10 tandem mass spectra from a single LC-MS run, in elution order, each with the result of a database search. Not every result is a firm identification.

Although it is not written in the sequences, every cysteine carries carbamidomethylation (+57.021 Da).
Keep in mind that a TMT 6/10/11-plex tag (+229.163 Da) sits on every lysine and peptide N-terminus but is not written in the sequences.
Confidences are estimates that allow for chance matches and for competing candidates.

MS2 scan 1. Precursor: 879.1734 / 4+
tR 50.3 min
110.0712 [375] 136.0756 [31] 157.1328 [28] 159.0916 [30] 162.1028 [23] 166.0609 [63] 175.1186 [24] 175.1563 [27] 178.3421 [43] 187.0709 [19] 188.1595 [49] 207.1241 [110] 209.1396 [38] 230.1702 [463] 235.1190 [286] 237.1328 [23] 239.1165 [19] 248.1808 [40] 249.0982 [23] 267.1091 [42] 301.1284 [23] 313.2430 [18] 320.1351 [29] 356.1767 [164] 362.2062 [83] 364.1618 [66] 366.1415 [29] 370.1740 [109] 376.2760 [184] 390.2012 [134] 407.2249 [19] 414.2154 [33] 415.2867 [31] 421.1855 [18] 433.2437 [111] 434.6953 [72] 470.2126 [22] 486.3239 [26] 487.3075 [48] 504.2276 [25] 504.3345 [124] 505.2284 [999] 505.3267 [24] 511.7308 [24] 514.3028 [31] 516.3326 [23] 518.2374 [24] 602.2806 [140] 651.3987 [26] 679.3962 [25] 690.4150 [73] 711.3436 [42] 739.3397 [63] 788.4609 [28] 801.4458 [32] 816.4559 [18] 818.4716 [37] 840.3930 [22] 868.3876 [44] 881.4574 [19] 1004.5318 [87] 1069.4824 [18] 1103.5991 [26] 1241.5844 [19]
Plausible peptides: {"CDPHEATCYDDGKTYHVGEQWQK selected as M+2": 0.99}
Explained intensity: 81%; Organism: Homo sapiens; Observed mass: 3512.664 Da (M+2 peak)
Peak labels:
376.2760 y1
504.3345 y2
690.4150 y3
818.4716 y4
1004.5318 y6
1103.5991 y7
390.2012 b1
505.2284 b2
602.2806 b3
739.3397 b4
370.1740 b4^2
868.3876 b5
434.6953 b5^2
470.2126 b6^2
486.3239 y2-18
487.3075 y2-17
801.4458 y4-17
511.7308 b7-18^2
362.2062 a1
711.3436 a4
840.3930 a5
187.0709 int. GE
207.1241 int. PH-28
209.1396 int. HV-28
235.1190 int. PH
237.1328 int. HV
249.0982 int. HE-18
267.1091 int. HE
301.1284 int. YH
364.1618 int. PHE
415.2867 int. GK
516.3326 int. GKT
679.3962 int. GKTY
110.0712 Imm-H
136.0756 Imm-Y
159.0916 Imm-W
230.1702 intact tag

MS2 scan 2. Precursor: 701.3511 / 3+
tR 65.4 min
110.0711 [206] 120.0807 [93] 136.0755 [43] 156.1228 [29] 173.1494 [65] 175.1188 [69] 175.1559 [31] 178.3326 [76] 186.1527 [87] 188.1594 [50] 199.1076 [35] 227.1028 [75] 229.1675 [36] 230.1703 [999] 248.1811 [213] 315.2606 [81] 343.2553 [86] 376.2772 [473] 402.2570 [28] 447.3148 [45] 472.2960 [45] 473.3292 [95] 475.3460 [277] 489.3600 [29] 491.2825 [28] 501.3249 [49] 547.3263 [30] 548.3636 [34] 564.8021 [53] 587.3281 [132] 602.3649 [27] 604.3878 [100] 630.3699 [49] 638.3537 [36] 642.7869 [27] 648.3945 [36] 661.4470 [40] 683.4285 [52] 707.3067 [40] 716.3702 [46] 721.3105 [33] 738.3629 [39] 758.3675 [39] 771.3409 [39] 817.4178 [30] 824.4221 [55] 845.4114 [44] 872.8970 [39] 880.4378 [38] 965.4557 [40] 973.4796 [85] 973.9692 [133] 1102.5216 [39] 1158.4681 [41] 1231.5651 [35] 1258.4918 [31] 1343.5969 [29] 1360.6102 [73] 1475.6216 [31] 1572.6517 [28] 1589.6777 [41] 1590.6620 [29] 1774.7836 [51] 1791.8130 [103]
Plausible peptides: {"LEDEEEMNAELTAK with a sodium ion in place of a proton (+21.982 Da) (unlocalised)": 0.90}
Observed mass: 2101.031 Da
Peak labels:
376.2772 y1
447.3148 y2
548.3636 y3
661.4470 y4
564.8021 y8^2
758.3675 y11^2
343.2553 b1
472.2960 b2
587.3281 b3
716.3702 b4
845.4114 b5
315.2606 a1
817.4178 a5
230.1703 intact tag

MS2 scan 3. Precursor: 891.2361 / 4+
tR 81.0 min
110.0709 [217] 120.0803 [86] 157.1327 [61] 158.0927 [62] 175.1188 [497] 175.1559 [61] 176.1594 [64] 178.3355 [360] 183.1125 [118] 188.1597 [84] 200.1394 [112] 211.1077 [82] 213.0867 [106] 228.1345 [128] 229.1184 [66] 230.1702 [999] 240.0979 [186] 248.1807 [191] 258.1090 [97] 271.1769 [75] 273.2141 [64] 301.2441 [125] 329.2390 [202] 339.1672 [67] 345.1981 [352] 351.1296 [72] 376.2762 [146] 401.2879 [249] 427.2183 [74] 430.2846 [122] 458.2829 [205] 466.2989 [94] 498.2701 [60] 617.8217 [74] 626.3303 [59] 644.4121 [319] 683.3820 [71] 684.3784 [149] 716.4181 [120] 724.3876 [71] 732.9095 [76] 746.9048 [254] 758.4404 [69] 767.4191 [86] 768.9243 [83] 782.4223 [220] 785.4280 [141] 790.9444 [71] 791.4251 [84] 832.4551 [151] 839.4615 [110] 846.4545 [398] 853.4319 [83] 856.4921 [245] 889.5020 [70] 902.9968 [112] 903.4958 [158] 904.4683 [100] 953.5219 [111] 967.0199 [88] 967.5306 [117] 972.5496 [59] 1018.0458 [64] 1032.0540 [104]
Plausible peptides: {"DLPETLNELHLDHNKIQAIELEDLLR with a sodium ion in place of a proton (+21.982 Da); the site is not settled": 0.40}
Observed mass: 3560.915 Da
Peak labels:
175.1188 y1
401.2879 y3
758.4404 y6
345.1981 b1
458.2829 b2
684.3784 b4
785.4280 b5
158.0927 y1-17
271.1769 y2-17
767.4191 b5-18
430.2846 a2
110.0709 Imm-H
230.1702 intact tag

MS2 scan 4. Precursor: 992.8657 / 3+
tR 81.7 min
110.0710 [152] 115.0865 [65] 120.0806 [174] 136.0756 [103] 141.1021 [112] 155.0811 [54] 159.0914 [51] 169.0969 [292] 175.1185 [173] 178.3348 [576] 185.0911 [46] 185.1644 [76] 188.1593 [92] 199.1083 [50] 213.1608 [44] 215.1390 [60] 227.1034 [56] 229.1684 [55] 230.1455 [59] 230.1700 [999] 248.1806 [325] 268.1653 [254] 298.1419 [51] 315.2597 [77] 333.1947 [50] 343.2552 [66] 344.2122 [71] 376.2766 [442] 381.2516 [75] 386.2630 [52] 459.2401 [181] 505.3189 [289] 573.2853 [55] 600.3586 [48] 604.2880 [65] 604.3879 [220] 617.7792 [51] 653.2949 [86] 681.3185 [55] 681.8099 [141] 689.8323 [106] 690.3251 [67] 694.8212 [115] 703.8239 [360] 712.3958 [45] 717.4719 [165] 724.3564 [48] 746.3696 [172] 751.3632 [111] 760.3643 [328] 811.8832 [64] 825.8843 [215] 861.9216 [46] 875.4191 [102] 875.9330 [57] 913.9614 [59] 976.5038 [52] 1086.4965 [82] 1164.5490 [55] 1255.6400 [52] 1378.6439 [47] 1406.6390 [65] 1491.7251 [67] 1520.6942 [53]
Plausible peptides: {"NDGGMRENMATLMVLEPAVIVEK selected as M+1": 0.99}
Explained intensity: 51%; Organism: Homo sapiens; Observed mass: 2975.575 Da (M+1 peak)
Peak labels:
376.2766 y1
505.3189 y2
604.3879 y3
717.4719 y4
344.2122 b1
459.2401 b2
573.2853 b4
617.7792 b9^2
653.2949 b10^2
1406.6390 b11
703.8239 b11^2
760.3643 b12^2
825.8843 b13^2
875.4191 b14^2
694.8212 b11-18^2
751.3632 b12-18^2
1378.6439 a11
268.1653 int. PAV
298.1419 int. EPA
381.2516 int. PAVI
230.1700 intact tag

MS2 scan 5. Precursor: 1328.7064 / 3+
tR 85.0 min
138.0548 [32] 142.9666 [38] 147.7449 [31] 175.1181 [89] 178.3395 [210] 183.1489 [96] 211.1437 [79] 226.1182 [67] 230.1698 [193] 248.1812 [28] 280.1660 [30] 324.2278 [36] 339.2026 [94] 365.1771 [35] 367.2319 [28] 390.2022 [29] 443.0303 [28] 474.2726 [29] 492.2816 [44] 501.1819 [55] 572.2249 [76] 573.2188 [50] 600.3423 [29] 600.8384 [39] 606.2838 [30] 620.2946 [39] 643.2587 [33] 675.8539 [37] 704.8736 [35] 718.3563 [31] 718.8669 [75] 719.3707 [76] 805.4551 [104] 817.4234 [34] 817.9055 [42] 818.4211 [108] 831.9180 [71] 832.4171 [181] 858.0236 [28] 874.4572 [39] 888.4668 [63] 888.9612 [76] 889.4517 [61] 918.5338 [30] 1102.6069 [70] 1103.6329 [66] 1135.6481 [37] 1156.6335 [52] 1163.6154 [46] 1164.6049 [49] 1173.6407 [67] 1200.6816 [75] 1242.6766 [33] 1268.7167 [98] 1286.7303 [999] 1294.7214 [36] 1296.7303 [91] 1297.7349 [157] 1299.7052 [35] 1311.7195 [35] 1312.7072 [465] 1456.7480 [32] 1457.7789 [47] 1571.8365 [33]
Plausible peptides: {"CTEEGKWSPELPVCAPIICPPPSIPTFATLR selected as M+2": 0.90}
Explained intensity: 29%; Organism: Homo sapiens; Observed mass: 3983.097 Da (M+2 peak)
Peak labels:
175.1181 y1
805.4551 y7
918.5338 y8
1102.6069 y10
600.3423 y11^2
1296.7303 y12
1456.7480 y13
390.2022 b1
620.2946 b3
1163.6154 b6
718.8669 b8^2
831.9180 b10^2
888.4668 b11^2
230.1698 intact tag
600.8384 y11^2 iso1
719.3707 b8^2 iso1
832.4171 b10^2 iso1
888.9612 b11^2 iso1
1297.7349 y12 iso1

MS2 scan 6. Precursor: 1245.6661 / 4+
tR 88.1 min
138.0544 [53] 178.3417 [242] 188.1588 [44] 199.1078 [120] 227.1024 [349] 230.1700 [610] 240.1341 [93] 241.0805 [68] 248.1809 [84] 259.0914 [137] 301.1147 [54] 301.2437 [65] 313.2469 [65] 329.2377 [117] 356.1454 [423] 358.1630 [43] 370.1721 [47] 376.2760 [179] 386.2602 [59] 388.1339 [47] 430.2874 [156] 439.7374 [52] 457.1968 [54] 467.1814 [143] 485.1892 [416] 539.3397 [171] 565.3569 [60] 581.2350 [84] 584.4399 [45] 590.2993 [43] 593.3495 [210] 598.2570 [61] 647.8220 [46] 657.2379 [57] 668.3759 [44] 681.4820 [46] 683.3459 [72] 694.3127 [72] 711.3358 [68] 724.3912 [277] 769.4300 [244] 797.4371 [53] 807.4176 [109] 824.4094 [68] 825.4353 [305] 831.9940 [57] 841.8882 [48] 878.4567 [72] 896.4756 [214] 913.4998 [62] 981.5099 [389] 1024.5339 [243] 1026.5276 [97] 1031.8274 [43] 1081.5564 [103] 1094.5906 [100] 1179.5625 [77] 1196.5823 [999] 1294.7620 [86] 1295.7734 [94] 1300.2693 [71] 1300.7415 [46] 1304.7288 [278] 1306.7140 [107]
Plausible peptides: {"VTYMTAQGDPEEEVIGTVMVPGSQNN(deam)LLLKPLLPDTEYK selected as M+1": 0.25, "VTYMTAQGDPEEEVIGTVMVPGSQNNLLLKPLLPDTEYK selected as M+2": 0.25, "VTYMTAQGDPEEEVIGTVMVPGSQN(deam)NLLLKPLLPDTEYK selected as M+1": 0.25, "VTYMTAQGDPEEEVIGTVMVPGSQ(deam)NNLLLKPLLPDTEYK selected as M+1": 0.05}
The extra dalton could be deamidation or an isotope peak.
Organism: Homo sapiens; Observed mass: 4978.635 Da (M+1 peak)
Peak labels for the first candidate:
376.2760 y1
539.3397 y2
668.3759 y3
769.4300 y4
981.5099 y6
1094.5906 y7
1304.7288 y9
329.2377 b1
430.2874 b2
593.3495 b3
724.3912 b4
825.4353 b5
896.4756 b6
1024.5339 b7
1081.5564 b8
1196.5823 b9
878.4567 b6-18
1179.5625 b9-17
301.2437 a1
565.3569 a3
199.1078 int. PE-28
227.1024 int. PE
241.0805 int. EE-18
259.0914 int. EE
301.1147 int. QGD
356.1454 int. PEE
358.1630 int. EEV
370.1721 int. PGSQ
388.1339 int. EEE
485.1892 int. PEEE
681.4820 int. LLKP
230.1700 intact tag

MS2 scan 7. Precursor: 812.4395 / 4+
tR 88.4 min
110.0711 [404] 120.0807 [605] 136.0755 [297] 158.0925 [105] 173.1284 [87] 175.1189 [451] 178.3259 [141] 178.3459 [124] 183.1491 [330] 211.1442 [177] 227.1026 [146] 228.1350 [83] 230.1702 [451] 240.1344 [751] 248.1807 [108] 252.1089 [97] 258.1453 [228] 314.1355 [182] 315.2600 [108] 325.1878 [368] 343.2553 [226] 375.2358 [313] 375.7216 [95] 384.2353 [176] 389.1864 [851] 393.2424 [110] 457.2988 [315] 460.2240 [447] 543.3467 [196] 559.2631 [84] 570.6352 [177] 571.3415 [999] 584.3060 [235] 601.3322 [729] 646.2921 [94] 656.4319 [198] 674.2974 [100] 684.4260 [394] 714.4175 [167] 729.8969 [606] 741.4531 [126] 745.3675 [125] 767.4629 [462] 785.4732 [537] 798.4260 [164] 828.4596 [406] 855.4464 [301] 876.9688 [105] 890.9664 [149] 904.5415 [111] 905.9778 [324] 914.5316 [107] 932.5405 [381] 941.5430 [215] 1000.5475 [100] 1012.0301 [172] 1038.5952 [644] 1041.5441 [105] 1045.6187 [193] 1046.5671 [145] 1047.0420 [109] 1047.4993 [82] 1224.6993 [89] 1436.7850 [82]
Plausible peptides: no peptide assigned
Observed mass: 3245.729 Da

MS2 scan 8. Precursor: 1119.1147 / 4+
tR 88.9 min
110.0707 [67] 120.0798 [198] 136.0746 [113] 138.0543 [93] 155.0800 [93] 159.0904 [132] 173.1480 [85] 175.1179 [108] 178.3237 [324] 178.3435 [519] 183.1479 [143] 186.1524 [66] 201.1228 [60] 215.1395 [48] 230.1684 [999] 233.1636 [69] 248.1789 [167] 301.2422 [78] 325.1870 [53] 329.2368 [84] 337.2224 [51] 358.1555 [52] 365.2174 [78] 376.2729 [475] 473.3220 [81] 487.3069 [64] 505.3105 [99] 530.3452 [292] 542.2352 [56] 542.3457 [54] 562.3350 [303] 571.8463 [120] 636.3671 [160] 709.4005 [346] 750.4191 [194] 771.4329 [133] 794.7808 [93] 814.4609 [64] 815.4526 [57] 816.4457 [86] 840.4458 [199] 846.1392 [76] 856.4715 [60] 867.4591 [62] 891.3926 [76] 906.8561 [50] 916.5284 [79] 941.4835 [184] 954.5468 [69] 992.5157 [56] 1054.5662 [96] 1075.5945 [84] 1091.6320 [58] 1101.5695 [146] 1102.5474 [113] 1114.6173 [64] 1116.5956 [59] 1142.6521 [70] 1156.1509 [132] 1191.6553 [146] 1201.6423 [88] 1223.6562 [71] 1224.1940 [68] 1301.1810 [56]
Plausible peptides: {"VNVKNEEIDEMIKEAP(ox)GPINFTVFLTMFGEK selected as M+1": 0.70, "VNVKNEEIDEM(ox)IKEAPGPINFTVFLTMFGEK selected as M+1": 0.15}
The site of the modification is ambiguous.
Organism: Homo sapiens; Observed mass: 4472.430 Da (M+1 peak)
Peak labels for the first candidate:
376.2729 y1
505.3105 y2
562.3350 y3
709.4005 y4
840.4458 y5
941.4835 y6
1054.5662 y7
1201.6423 y8
329.2368 b1
542.3457 b3
571.8463 b6^2
636.3671 b7^2
750.4191 b9^2
867.4591 b17^3
487.3069 y2-18
301.2422 a1
325.1870 int. PIN
358.1555 int. EID
120.0798 Imm-F
230.1684 intact tag

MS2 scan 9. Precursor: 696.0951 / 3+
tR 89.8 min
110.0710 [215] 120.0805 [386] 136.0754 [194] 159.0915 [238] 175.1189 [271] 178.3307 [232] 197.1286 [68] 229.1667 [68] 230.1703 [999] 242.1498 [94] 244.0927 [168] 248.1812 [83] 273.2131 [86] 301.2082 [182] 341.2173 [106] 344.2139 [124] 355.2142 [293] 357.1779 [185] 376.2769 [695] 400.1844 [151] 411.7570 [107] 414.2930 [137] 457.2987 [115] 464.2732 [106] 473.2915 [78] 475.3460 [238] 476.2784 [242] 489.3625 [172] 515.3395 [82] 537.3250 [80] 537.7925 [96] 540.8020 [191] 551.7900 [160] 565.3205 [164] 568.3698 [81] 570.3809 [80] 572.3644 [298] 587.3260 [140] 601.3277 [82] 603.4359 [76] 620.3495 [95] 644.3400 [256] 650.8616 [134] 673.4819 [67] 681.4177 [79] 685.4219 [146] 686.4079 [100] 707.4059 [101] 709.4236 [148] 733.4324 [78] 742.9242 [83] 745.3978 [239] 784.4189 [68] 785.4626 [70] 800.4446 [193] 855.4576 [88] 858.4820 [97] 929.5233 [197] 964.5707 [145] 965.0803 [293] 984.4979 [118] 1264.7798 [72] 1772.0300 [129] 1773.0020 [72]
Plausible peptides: {"ALTGHLEEVVLALLK with a sodium ion in place of a proton (+21.982 Da); the site is not settled": 0.90}
Organism: Homo sapiens; Observed mass: 2085.263 Da
Peak labels:
376.2769 y1
489.3625 y2
673.4819 y4
568.3698 y8^2
1264.7798 y9
301.2082 b1
414.2930 b2
515.3395 b3
572.3644 b4
709.4236 b5
355.2142 b5^2
411.7570 b6^2
476.2784 b7^2
551.7900 b8^2
601.3277 b9^2
650.8616 b10^2
707.4059 b11^2
742.9242 b12^2
273.2131 a1
110.0710 Imm-H
230.1703 intact tag

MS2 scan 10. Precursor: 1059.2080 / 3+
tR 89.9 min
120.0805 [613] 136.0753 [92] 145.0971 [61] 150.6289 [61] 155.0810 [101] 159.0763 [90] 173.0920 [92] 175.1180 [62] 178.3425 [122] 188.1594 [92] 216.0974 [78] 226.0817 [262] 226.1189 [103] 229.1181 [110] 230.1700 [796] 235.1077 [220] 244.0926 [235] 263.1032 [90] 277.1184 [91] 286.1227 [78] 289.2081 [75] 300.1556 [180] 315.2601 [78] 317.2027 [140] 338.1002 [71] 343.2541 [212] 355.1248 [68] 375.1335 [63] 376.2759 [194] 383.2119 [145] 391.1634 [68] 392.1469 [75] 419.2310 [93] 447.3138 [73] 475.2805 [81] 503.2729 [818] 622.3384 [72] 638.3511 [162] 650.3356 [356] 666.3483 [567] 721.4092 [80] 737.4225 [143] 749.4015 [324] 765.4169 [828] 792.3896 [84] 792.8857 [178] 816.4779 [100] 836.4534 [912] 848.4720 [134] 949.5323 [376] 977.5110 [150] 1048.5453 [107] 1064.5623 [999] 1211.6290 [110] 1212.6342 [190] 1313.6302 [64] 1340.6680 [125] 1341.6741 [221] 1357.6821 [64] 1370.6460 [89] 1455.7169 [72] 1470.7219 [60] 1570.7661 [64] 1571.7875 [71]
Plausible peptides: {"SADFVVEAIGDDVGTLGFSVEGPSQAK with a sodium ion in place of a proton (+21.982 Da) (unlocalised)": 0.40}
Observed mass: 3174.602 Da
Peak labels:
376.2759 y1
447.3138 y2
816.4779 y6
1357.6821 y11
317.2027 b1
503.2729 b3
650.3356 b4
749.4015 b5
848.4720 b6
977.5110 b7
1048.5453 b8
1340.6680 y11-17
289.2081 a1
622.3384 a4
721.4092 a5
300.1556 int. VEA
419.2310 int. TLGF
120.0805 Imm-F
230.1700 intact tag

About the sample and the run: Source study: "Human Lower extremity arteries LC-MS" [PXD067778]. The specimen is from Homo sapiens. Sample details: material: lower extremity artery. enzyme=trypsin. Mass spectrometer: TripleTOF 5600. Fragmentation method: HCD.